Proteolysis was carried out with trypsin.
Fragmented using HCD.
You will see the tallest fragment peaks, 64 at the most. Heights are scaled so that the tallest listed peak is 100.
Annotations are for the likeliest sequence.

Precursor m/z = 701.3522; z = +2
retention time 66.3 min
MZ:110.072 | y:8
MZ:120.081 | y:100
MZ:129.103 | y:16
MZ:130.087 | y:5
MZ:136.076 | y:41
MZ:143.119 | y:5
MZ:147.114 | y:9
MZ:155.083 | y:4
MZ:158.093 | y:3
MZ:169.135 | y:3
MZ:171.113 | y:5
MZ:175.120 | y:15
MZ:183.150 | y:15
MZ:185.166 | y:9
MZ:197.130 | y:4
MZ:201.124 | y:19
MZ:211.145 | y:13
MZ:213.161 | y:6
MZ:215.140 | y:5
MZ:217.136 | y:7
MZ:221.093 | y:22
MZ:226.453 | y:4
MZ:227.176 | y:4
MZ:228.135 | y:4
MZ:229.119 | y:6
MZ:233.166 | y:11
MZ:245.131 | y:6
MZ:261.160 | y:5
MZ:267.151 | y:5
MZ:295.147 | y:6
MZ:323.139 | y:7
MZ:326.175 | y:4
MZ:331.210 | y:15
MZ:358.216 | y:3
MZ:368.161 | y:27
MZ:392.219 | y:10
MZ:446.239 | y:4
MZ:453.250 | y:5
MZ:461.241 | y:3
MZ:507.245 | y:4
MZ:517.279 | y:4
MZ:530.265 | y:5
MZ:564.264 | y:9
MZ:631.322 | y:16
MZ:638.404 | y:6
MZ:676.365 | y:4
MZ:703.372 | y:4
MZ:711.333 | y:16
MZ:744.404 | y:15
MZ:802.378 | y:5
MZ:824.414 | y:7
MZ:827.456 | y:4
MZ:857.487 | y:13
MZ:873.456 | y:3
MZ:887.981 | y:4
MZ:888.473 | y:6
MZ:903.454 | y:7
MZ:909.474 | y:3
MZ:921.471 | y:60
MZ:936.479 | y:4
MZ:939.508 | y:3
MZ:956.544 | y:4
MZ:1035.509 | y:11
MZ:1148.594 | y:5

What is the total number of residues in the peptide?
Number of residues: 13.

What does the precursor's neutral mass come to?
Using (m/z − 1.00728) × 2, the mass is 1400.690 Da.

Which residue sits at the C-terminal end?
Lysine, K.

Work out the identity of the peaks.
F immonium 120.08; y1-H2O 129.10; y1-NH3 130.09; Y immonium 136.08; y1 147.11; internal IP-CO 183.15; internal IP 211.15; b2 221.09; internal FI-CO 233.17; internal FI 261.16; internal FIP 358.22; b3 368.16; y4 392.22; y9++ 461.24; y5 507.25; internal PLFGD 530.27; y6 564.26; y7 711.33; y8 824.41; y9-H2O 903.45; y9 921.47

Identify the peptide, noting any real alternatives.
YGFIPLFGDGSTK
Confidence in the match: 0.90
Other candidates: n/a